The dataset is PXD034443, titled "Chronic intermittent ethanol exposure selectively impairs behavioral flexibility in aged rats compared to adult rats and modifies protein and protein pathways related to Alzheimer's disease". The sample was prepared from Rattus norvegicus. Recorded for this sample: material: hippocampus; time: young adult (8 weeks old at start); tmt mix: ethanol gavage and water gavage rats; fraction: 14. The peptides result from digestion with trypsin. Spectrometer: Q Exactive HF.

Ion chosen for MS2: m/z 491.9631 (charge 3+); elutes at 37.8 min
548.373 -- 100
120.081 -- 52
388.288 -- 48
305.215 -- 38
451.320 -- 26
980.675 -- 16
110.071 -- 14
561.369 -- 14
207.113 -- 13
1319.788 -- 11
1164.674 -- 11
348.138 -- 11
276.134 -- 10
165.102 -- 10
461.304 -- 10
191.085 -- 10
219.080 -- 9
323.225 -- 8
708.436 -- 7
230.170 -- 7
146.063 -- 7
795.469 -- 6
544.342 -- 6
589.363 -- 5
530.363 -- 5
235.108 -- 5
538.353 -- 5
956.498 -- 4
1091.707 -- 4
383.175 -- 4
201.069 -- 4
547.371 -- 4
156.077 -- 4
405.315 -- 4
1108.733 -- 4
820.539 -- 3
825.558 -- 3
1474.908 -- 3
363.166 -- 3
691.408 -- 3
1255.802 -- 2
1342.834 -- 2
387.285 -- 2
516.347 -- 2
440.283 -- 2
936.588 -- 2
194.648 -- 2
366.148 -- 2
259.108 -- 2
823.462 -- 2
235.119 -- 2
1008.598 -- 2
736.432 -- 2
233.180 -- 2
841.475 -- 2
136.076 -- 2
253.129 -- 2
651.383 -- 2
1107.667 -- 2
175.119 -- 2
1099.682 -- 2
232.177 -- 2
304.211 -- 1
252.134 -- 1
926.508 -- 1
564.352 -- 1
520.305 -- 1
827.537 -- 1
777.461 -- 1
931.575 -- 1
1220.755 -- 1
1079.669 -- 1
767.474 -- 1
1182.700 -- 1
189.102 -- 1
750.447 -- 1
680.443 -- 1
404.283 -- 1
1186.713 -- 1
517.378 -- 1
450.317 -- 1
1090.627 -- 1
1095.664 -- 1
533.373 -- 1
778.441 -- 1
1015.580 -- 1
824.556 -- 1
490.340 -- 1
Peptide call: MSFQK[+304.2071]PK[+304.2071]
Conf.: confident
PTMs: a TMTpro tag on K5 and a TMTpro tag on K7
Formula: C55[13C]14H114N12[15N]4O16S
Calculated mass: 1472.8671 Da
Intensity explained: 59%
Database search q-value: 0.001
From protein: Oxidation resistance protein 1 (Oxr1, Q4V8B0)
Species: Rattus norvegicus
Marked peaks: 451.320 = y1; 548.373 = y2; 980.675 = y3; 1108.733 = y4; 1255.802 = y5; 1342.834 = y6; 219.080 = b2; 366.148 = b3; 926.508 = b5; 530.363 = y2-H2O; 1091.707 = y4-NH3; 201.069 = b2-H2O; 348.138 = b3-H2O; 191.085 = a2; 207.113 = int(SF-CO); 235.108 = int(SF); 276.134 = int(FQ); 363.166 = int(SFQ); 533.373 = int(QK[+304.2071]-CO); 561.369 = int(QK[+304.2071]); 708.436 = int(FQK[+304.2071]); 795.469 = int(SFQK[+304.2071]); 120.081 = immonium F; 305.215 = tag ion